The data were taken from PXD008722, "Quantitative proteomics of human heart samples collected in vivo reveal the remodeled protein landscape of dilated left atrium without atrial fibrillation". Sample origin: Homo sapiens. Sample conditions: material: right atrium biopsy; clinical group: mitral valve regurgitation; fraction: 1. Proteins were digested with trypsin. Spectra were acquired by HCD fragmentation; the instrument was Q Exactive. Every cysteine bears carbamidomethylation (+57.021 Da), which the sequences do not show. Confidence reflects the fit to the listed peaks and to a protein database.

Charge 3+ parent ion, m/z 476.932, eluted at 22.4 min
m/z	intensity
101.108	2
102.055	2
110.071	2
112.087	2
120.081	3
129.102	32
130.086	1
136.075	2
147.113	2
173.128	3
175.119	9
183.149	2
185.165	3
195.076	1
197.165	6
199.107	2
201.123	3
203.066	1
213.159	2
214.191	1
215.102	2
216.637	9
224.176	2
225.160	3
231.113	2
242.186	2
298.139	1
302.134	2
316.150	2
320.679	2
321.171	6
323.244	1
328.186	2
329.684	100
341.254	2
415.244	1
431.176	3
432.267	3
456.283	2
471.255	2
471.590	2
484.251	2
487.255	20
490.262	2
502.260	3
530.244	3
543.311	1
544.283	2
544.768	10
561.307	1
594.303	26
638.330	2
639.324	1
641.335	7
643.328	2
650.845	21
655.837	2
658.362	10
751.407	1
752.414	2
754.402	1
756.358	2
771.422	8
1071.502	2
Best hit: KLVDSLDPETRR (very high)
Chemical formula: C60H105N19O21
Theoretical neutral mass: 1427.7732 Da
Bonds covered: 9 of 11
Source protein: Mitochondrial intermediate peptidase (MIPEP, Q99797)
Protein's organism: Homo sapiens
Measured neutral mass: 1427.774 Da
Residues whose order the peaks leave open: L6-D7, T10-R11
Identified fragments: 175.119 = y1 +R, 432.267 = y3 +TR, 216.637 = y3^2, 561.307 = y4 +E, 658.362 = y5 +P, 329.684 = y5^2, 487.255 = y8^2 +SLD, 544.768 = y9^2 +D, 594.303 = y10^2 +V, 650.845 = y11^2 +L, 242.186 = b2 +KL, 341.254 = b3 +V, 456.283 = b4 +D, 543.311 = b5 +S, 771.422 = b7 +LD, 415.244 = y3-NH3, 544.283 = y4-NH3, 641.335 = y5-NH3, 320.679 = y5-H2O^2, 321.171 = y5-NH3^2, 756.358 = y6-NH3, 1071.502 = y9-NH3, 224.176 = b2-H2O, 225.160 = b2-NH3, 323.244 = b3-H2O, 754.402 = b7-NH3, 490.262 = b9-H2O^2, 101.108 = a1, 214.191 = a2, 471.255 = prec-NH3^3, 173.128 = int SL-CO, 185.165 = int LV-CO, 201.123 = int SL, 203.066 = int DS, 213.159 = int LV, 215.102 = int VD, 298.139 = int DSL-H2O, 302.134 = int VDS, 316.150 = int DSL, 328.186 = int LVD, 431.176 = int DSLD, 484.251 = int PETR, 102.055 = immonium E, 112.087 = immonium R-NH3, 471.590 = prec-NH3^3 iso1